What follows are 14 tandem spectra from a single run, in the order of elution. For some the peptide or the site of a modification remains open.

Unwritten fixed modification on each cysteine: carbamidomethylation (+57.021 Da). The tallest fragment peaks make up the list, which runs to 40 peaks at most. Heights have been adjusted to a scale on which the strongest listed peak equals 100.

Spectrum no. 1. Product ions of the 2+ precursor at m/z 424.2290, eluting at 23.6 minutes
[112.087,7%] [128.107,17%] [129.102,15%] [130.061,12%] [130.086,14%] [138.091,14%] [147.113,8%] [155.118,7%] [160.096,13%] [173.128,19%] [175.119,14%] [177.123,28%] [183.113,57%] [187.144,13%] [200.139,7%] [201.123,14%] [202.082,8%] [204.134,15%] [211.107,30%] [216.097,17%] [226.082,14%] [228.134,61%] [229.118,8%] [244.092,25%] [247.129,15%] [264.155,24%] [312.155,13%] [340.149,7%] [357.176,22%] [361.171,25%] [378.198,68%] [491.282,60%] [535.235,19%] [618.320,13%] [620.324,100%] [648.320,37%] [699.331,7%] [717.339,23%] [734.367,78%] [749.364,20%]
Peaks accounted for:
* 147.113 = y1
* 378.198 = y4
* 491.282 = y5
* 620.324 = y6
* 734.367 = y7
* 228.134 = b2
* 357.176 = b3
* 129.102 = y1-H2O
* 130.086 = y1-NH3
* 361.171 = y4-NH3
* 717.339 = y7-NH3
* 211.107 = b2-NH3
* 340.149 = b3-NH3
* 200.139 = a2
* 173.128 = int IS-CO
* 183.113 = int IS-H2O
* 201.123 = int IS
* 216.097 = int NE-CO
* 226.082 = int NE-H2O
* 244.092 = int NE
Call: LNEISGSK
Chance of being right: 0.95
PTMs: none | Error: -1.5 ppm | Bond coverage: 5 of 7 | Protein: Uncharacterized protein (Bm12835, A0A4E9FI65) | Measured neutral mass: 846.443 Da

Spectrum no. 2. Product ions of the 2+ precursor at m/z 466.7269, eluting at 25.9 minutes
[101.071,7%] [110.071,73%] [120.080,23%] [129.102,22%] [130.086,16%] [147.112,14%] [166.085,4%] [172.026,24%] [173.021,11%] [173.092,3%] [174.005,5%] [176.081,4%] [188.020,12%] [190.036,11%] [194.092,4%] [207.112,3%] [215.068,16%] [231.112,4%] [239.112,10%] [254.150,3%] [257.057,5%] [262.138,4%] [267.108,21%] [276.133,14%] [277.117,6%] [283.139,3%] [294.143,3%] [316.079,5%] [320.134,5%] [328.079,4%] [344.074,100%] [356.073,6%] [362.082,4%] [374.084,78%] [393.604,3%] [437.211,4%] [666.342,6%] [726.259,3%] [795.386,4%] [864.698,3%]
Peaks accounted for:
* 147.112 = y1
* 262.138 = y2
* 666.342 = y6
* 795.386 = y7
* 267.108 = b2
* 437.211 = b4
* 129.102 = y1-H2O
* 130.086 = y1-NH3
* 320.134 = b3-H2O
* 239.112 = a2
* 110.071 = immonium H
* 120.080 = immonium F
Call: HEAVSFDK
Chance of being right: 0.90
PTMs: none | Error: -0.7 ppm | Bond coverage: 5 of 7 | Protein: Ribonucleoside-diphosphate reductase (bma-rnr-1, A0A0H5S3L5) | Measured neutral mass: 931.439 Da

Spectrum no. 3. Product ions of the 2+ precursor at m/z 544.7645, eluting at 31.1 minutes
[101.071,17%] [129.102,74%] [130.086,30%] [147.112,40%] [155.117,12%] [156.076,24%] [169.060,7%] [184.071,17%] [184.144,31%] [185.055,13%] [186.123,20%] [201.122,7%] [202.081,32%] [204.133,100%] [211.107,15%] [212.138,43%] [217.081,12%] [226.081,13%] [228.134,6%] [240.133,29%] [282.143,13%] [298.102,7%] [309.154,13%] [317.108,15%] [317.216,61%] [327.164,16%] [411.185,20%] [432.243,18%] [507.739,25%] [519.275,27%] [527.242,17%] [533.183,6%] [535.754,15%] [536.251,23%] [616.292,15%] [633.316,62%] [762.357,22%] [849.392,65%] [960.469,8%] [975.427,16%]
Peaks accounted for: nothing assigned
Call: none found
Measured neutral mass: 1087.514 Da

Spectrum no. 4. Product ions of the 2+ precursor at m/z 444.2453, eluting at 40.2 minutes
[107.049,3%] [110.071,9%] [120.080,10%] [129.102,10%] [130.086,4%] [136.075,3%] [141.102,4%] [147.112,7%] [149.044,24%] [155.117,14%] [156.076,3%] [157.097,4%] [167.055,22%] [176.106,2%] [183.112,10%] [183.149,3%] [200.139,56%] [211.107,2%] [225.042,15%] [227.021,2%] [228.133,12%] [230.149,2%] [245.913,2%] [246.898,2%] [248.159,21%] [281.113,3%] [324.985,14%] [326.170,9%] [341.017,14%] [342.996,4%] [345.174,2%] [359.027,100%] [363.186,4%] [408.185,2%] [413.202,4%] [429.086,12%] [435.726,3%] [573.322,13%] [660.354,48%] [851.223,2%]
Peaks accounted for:
* 147.112 = y1
* 248.159 = y2
* 363.186 = y3
* 573.322 = y5
* 660.354 = y6
* 228.133 = b2
* 129.102 = y1-H2O
* 130.086 = y1-NH3
* 230.149 = y2-H2O
* 345.174 = y3-H2O
* 211.107 = b2-NH3
* 200.139 = a2
* 435.726 = precursor-NH3++
* 326.170 = int PLD
* 413.202 = int SPLD
Call: NISPLDTK
Chance of being right: 0.90
PTMs: none | Error: +0.1 ppm | Bond coverage: 5 of 7 | Protein: Calponin-homology (CH) domain-containing protein (Bma-fln-1.2, A0A4E9FMM4) | Measured neutral mass: 886.476 Da

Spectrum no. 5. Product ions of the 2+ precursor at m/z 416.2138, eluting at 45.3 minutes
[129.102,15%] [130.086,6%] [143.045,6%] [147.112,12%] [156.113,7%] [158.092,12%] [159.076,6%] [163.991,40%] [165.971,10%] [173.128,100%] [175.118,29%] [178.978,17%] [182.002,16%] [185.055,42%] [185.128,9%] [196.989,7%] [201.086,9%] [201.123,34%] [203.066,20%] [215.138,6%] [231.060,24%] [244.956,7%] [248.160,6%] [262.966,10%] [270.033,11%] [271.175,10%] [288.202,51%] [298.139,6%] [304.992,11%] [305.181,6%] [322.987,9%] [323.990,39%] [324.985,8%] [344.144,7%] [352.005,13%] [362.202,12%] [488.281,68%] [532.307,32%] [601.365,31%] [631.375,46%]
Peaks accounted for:
* 175.118 = y1
* 288.202 = y2
* 488.281 = y4
* 601.365 = y5
* 231.060 = b2
* 344.144 = b3
* 158.092 = y1-NH3
* 271.175 = y2-NH3
* 203.066 = a2
Call: DDLAEIR
Chance of being right: 0.45
Runners-up: something else, probability 0.55
Measured neutral mass: 830.413 Da
Likely also present: SLVGLGGTK, 2+, precursor 416.25. Ions: y1 147.112, b2 201.123, y2 248.160, y3 305.181, y4 362.202, y6 532.307, y7 631.375

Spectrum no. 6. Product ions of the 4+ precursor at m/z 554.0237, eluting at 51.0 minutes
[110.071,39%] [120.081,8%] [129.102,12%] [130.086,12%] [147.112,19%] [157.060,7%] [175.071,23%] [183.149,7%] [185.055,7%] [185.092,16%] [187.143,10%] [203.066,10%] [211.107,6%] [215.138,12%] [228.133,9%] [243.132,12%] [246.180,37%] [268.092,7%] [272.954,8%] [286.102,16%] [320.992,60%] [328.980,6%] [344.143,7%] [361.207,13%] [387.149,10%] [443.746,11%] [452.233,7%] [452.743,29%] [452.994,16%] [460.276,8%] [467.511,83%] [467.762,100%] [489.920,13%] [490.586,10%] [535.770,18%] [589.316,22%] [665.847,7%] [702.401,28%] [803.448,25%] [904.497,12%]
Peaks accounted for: nothing assigned
Call: no confident match
Measured neutral mass: 2212.066 Da

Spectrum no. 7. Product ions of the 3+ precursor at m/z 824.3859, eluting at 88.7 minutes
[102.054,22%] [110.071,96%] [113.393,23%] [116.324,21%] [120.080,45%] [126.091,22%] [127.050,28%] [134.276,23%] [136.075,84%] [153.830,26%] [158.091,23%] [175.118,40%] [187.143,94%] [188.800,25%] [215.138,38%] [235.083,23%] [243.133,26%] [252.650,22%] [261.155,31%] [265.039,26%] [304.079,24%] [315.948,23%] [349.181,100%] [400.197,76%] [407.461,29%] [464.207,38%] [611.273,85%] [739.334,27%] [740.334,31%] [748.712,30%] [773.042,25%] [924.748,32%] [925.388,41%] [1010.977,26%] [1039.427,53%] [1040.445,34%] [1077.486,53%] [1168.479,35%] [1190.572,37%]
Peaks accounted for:
* 175.118 = y1
* 349.181 = y3
* 464.207 = y4
* 611.273 = y5
* 739.334 = y6
* 925.388 = y8
* 1039.427 = y9
* 1168.479 = y10
* 1077.486 = b10
* 1190.572 = b11
* 158.091 = y1-NH3
* 740.334 = b7-H2O
* 215.138 = int LE-CO
* 243.133 = int LE
* 400.197 = int YVH
* 102.054 = immonium E
* 110.071 = immonium H
* 120.080 = immonium F
* 136.075 = immonium Y
Call: GDSVYVHYVGILENGEQFDSSR
Chance of being right: 0.90
PTMs: none | Error: -1.7 ppm | Bond coverage: 10 of 21 | Protein: peptidylprolyl isomerase (Bma-fkb-6, A0A1U7F428) | Measured neutral mass: 2470.136 Da

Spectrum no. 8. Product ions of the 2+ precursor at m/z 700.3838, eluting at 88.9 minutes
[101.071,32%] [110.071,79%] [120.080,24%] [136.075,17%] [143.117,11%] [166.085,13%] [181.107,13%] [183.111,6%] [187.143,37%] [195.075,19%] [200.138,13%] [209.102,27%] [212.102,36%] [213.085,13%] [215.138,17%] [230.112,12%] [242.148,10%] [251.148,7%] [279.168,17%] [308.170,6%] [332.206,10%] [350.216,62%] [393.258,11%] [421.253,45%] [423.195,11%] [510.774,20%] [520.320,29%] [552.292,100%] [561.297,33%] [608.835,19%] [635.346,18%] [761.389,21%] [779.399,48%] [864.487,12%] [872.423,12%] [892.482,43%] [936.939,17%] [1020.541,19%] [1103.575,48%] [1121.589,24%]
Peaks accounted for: nothing assigned
Call: no confident match
Measured neutral mass: 1398.753 Da

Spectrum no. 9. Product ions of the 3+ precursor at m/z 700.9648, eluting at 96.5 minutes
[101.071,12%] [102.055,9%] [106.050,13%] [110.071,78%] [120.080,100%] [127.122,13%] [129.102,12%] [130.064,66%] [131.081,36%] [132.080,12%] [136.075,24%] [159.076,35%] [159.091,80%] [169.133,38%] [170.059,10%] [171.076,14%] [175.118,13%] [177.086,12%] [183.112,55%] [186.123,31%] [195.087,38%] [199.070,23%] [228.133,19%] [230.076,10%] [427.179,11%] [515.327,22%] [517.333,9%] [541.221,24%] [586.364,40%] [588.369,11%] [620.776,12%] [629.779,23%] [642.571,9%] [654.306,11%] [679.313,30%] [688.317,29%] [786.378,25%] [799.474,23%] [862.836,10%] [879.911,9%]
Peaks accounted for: nothing assigned
Call: not identified
Measured neutral mass: 2099.873 Da

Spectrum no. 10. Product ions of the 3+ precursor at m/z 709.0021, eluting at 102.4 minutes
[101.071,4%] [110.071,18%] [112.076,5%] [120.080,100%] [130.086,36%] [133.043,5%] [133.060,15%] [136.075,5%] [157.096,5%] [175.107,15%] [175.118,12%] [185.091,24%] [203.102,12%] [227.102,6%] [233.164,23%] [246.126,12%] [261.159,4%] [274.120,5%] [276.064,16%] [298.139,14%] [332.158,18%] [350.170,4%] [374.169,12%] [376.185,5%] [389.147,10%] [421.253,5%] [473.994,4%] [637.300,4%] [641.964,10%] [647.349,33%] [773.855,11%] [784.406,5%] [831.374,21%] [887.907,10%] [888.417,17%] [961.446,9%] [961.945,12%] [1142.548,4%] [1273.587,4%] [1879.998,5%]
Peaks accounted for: nothing assigned
Call: unidentified
Measured neutral mass: 2123.984 Da

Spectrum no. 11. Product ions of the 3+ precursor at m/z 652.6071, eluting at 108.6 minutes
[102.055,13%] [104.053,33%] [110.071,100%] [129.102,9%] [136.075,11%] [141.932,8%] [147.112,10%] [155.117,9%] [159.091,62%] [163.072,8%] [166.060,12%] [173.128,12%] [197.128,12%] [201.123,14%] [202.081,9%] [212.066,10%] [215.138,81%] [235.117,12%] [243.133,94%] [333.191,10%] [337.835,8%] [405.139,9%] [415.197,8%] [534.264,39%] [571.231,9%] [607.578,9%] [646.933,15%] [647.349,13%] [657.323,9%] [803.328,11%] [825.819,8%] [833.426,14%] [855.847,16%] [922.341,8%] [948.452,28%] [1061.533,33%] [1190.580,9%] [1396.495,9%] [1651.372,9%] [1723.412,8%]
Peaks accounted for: nothing assigned
Call: none found
Measured neutral mass: 1954.799 Da

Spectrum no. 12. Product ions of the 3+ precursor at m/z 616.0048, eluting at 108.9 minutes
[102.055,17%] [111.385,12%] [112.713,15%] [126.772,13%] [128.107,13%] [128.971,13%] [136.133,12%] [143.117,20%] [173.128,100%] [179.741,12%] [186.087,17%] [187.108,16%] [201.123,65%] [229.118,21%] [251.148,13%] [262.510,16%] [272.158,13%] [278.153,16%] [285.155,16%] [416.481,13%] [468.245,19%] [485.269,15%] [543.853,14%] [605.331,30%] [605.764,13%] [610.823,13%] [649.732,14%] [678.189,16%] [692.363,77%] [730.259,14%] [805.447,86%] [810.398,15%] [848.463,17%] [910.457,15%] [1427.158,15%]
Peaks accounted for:
* 278.153 = y2
* 605.331 = y5
* 692.363 = y6
* 805.447 = y7
* 201.123 = b2
* 272.158 = b3
* 485.269 = b5
* 468.245 = b5-NH3
* 910.457 = b10-H2O
* 173.128 = a2
* 186.087 = int AN
* 187.108 = int SV
* 229.118 = int VE
* 285.155 = int ANV
* 102.055 = immonium E
Call: SIANVLEGSGIISVEVMK
Chance of being right: 0.90
PTMs: none | Error: +0.4 ppm | Bond coverage: 7 of 17 | Protein: Cyanate hydratase (Bm10909, A0A0J9Y2G5) | Measured neutral mass: 1844.993 Da

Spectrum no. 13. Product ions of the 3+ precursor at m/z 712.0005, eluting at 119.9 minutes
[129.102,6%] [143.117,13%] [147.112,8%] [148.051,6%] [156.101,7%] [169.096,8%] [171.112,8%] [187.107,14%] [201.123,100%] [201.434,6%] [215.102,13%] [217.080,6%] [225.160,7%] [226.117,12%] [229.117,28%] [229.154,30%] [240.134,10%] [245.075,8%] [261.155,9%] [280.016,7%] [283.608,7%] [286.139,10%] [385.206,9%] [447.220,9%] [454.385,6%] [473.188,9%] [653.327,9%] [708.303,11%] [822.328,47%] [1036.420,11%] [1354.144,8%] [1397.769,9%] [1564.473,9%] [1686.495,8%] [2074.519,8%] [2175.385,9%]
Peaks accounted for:
* 147.112 = y1
* 261.155 = y2
* 447.220 = y4
* 822.328 = y7
* 1036.420 = y9
* 229.117 = b2
* 473.188 = b4
* 129.102 = y1-H2O
* 201.123 = a2
* 143.117 = int LG-CO
* 169.096 = int SV-H2O
* 171.112 = int LG
* 187.107 = int SV
* 215.102 = int DV
* 217.080 = int ED-CO
* 245.075 = int ED
* 286.139 = int GLD
* 385.206 = int DVLG
Call: DIEDVLGSVGLDVDMEDANK
Chance of being right: 0.90
PTMs: none | Error: +0.6 ppm | Bond coverage: 7 of 19 | Measured neutral mass: 2132.980 Da

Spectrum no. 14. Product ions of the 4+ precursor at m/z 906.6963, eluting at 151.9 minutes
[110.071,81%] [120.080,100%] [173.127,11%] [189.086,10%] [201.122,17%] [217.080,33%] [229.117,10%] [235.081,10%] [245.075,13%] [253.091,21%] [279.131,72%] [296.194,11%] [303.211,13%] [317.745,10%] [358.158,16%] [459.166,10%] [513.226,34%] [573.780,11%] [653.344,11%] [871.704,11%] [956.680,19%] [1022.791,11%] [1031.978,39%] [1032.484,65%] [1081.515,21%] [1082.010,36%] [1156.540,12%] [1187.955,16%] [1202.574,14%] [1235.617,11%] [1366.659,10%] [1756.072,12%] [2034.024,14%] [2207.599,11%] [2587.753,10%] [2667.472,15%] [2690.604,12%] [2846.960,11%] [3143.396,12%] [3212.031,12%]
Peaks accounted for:
* 513.226 = y4
* 1031.978 = y19++
* 1081.515 = y20++
* 201.122 = b2
* 1202.574 = b11
* 358.158 = y3-H2O
* 296.194 = b3-H2O
* 653.344 = b6-H2O
* 173.127 = a2
* 189.086 = int SE-CO
* 217.080 = int SE
* 229.117 = int ID
* 245.075 = int DE
* 253.091 = int HD
* 110.071 = immonium H
* 120.080 = immonium F
* 1032.484 = y19++ isotope
* 1082.010 = y20++ isotope
Call: LSIDEIISESDLFVGSEATNHGENLVDLLHDEL
Chance of being right: 0.60
Runners-up: something else, probability 0.40
Measured neutral mass: 3622.756 Da

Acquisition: The sample was sourced from Brugia malayi. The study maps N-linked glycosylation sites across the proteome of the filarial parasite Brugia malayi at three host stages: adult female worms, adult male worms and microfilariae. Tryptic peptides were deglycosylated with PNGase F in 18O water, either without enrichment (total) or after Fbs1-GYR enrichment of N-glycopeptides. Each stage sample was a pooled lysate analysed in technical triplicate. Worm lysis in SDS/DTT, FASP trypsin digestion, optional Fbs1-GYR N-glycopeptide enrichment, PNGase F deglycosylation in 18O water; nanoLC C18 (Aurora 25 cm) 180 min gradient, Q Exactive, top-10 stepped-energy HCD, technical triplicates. The sample: material: whole worms; time: adult female; treatment: PNGase F deglycosylation in 18O water; extract: total tryptic peptides (no enrichment). Protease: trypsin. MS instrument: Q Exactive | fragmentation: HCD.